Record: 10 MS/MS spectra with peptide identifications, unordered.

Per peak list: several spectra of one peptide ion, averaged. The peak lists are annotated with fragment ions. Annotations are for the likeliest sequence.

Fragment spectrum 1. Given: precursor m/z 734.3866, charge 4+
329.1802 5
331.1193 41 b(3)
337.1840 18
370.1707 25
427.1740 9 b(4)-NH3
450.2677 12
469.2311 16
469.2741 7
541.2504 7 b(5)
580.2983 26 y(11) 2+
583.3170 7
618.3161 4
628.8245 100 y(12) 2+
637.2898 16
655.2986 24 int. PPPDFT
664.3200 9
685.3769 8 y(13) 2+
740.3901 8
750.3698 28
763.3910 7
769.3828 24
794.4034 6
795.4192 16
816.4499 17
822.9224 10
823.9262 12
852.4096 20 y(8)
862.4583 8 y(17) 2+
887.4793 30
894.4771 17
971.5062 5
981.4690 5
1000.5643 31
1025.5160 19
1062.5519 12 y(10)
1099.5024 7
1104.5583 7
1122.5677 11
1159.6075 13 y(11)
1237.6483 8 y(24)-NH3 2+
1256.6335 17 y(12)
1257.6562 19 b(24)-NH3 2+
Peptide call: SNEIPPPDFTLPGVTIPPPLPDHVEAGK, probability 0.90
PTMs: none | Formula: C135H208N32O41 | Residues the ladder does not order: S1-E3, I4-P5, P6-L11, P12-T15, P19-L20, P21-K28

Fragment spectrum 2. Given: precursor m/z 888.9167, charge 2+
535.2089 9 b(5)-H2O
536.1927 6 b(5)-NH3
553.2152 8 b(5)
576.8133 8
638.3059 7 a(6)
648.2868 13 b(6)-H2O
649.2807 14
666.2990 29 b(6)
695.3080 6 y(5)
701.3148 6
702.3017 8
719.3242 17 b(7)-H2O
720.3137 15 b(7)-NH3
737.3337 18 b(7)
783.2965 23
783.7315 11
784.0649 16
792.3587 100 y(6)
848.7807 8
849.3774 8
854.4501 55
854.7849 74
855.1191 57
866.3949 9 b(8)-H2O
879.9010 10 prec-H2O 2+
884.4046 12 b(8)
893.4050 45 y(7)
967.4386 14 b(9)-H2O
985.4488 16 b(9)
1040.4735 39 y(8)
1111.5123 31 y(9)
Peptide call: SYSTNLAFTPPEYMR, probability 0.90
PTMs: none | Formula: C80H117N19O25S | Residues the ladder does not order: S1-N5, P11-R15

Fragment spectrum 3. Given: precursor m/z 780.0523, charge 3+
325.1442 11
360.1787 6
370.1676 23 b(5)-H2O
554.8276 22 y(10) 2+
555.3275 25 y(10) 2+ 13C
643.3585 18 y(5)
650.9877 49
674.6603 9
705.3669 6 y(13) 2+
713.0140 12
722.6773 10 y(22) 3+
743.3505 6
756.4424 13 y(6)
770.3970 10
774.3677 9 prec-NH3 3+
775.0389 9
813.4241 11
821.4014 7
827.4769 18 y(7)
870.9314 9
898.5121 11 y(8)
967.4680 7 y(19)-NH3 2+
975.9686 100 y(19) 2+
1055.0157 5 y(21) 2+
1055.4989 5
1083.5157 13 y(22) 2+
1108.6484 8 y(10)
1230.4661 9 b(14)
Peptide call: TAGSAPNDSGAEGDPLAALHLFAR, probability 0.90
PTMs: none | Formula: C100H156N30O35 | Residues the ladder does not order: T1-A2, S4-A5, P6-A11, E12-D14, P15-L16, H20-R24

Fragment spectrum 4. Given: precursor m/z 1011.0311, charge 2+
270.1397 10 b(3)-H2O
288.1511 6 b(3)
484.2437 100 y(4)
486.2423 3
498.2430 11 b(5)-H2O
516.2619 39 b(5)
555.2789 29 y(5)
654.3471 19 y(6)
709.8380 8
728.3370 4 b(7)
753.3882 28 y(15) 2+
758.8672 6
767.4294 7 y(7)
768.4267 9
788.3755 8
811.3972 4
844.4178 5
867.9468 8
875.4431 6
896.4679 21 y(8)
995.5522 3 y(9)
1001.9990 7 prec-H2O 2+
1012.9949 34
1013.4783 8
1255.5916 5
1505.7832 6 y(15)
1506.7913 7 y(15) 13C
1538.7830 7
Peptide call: SSLIDPDGGALVELVAPPDR, probability 0.90
PTMs: none | Formula: C88H145N23O31 | Residues the ladder does not order: S1-L3, I4-D5, P6-D7, G8-L11, P17-R20

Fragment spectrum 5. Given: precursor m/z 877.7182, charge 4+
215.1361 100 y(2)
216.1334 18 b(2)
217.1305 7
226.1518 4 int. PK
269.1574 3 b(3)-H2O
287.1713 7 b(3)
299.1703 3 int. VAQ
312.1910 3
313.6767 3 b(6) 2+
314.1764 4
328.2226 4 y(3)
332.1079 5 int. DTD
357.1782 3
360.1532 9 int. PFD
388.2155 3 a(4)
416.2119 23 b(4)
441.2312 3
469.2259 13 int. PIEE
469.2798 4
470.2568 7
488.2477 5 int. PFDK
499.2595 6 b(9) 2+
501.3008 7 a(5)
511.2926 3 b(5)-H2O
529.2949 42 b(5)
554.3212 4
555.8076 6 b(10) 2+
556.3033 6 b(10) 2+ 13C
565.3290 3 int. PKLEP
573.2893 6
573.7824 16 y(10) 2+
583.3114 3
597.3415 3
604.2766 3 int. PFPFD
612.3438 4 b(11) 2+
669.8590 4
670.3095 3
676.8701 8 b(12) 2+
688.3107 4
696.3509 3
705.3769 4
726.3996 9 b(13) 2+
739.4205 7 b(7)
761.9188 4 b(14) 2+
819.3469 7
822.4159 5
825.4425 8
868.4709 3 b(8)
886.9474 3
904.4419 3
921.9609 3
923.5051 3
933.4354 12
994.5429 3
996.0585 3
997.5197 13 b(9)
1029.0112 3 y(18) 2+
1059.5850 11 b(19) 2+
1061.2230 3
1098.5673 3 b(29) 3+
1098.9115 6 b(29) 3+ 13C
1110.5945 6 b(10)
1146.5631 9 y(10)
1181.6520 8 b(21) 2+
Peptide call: SKAEIPIEEILEVAQPKLEPFPFDKDTDLPV, probability 0.99
PTMs: none | Formula: C162H255N35O51 | Organism: Zea mays | Residues the ladder does not order: S1-K2, Q15-E19, P20-F21, P22-D28, P30-V31

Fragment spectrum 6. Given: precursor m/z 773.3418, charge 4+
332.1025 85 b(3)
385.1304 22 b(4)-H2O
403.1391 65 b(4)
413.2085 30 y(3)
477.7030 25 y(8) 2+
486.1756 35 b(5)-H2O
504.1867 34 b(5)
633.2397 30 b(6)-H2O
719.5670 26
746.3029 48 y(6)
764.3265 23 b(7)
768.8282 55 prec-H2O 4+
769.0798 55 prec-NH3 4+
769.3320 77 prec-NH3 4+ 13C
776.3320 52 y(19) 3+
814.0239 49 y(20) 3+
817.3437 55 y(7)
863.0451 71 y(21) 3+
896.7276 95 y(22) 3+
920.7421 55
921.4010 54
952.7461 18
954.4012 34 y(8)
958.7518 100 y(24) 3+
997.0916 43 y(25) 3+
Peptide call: TDDATFLEDLKDHMDEFIHASMDEHK, probability 0.90
PTMs: none | Formula: C132H196N34O48S2 | Residues the ladder does not order: E8-I18, S21-D23, E24-K26

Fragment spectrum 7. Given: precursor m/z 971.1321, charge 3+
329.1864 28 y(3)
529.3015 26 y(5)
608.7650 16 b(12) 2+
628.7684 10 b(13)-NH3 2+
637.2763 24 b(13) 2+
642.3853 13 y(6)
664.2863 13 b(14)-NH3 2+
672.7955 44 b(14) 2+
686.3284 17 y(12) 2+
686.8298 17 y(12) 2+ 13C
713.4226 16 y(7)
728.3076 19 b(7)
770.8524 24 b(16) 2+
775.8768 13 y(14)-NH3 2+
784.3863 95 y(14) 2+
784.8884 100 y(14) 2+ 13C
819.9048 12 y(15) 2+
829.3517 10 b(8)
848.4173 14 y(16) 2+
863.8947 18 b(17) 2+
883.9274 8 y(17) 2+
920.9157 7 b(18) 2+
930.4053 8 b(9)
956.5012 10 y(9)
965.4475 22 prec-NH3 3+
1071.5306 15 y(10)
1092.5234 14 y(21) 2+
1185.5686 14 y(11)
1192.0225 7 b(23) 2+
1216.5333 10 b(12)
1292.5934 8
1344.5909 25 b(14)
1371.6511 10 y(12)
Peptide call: SSHDTTVTTTNAGAPVWNDNEALTVGPR, probability 0.99
PTMs: none | Formula: C122H191N37O46 | Organism: Zea mays | Residues the ladder does not order: S1-V7, T10-N11, P15-V16, N20-E21, T24-V25, G26-R28

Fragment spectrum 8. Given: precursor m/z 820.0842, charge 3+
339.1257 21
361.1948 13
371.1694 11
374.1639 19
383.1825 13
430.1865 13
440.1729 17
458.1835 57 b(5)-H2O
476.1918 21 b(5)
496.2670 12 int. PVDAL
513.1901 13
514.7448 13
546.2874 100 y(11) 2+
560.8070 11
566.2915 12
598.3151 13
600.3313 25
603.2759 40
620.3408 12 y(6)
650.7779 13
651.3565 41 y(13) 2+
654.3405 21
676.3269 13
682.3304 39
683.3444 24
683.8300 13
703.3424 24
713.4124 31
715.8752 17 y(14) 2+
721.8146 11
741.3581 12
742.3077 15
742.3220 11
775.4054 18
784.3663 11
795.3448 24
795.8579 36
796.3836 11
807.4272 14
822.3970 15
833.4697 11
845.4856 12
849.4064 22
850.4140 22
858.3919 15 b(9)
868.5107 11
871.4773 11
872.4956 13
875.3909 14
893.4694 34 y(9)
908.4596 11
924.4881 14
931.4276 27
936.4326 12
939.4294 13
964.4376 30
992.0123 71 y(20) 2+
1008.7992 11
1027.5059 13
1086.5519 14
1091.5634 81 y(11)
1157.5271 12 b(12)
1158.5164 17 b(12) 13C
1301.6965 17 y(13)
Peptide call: [+42.0106]-SASSTPVDALGEPIPTSSVLMAASK, probability 0.90
PTMs: acetylation on the N-terminus | Formula: C105H176N26O39S | Residues the ladder does not order: S1-T5, P6-A9, L10-G11, P13-I14, P15-T16, S17-V19, L20-K25

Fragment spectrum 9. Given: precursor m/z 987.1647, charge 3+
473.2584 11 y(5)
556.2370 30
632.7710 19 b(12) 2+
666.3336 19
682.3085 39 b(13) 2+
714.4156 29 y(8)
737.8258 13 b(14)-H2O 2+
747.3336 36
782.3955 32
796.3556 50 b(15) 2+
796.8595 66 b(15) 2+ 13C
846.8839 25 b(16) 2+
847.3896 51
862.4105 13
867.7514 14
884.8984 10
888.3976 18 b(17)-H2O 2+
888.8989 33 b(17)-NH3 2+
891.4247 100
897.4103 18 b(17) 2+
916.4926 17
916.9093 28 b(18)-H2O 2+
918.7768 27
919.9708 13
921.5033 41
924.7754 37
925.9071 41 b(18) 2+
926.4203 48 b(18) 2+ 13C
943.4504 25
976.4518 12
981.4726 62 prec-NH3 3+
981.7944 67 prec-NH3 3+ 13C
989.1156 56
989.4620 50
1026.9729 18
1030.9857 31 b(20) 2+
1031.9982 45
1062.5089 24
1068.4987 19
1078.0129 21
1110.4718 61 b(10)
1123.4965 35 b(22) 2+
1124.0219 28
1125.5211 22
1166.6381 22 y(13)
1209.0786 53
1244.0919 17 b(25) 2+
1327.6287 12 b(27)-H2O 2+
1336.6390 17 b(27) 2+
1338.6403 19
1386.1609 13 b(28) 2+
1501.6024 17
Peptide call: TPGHPENFETPGVEVTTGPLGQGIANAVGL, probability 0.90
PTMs: none | Formula: C130H203N35O44 | Organism: Zea mays | Residues the ladder does not order: T1-T10, P11-G12, E14-V15, P19-L20, G21-Q22, G23-A25, N26-A27, G29-L30

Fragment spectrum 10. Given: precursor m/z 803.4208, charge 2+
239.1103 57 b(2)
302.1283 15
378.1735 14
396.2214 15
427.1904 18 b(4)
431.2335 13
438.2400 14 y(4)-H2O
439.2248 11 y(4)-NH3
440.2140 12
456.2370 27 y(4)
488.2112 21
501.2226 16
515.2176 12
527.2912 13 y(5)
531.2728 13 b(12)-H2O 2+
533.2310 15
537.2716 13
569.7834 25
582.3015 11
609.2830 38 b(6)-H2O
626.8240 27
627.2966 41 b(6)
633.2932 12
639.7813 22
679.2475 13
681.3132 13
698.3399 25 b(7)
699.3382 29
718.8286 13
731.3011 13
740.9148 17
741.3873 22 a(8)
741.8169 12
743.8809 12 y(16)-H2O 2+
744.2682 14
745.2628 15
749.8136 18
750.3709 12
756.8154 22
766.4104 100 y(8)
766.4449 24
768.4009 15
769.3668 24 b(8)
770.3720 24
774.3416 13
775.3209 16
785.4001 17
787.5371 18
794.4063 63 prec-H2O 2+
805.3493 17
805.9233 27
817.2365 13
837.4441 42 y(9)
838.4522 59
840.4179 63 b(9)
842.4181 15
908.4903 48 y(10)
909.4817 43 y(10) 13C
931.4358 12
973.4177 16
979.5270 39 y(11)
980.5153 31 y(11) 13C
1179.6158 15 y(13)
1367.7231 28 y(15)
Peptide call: THSTSLAAAPAAAPPSR, probability 0.90
PTMs: none | Formula: C68H112N22O23 | Residues the ladder does not order: T1-H2, S3-T4, S5-L6, P10-A12, P14-R17

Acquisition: Taxon: Zea mays. Fragmented using CID.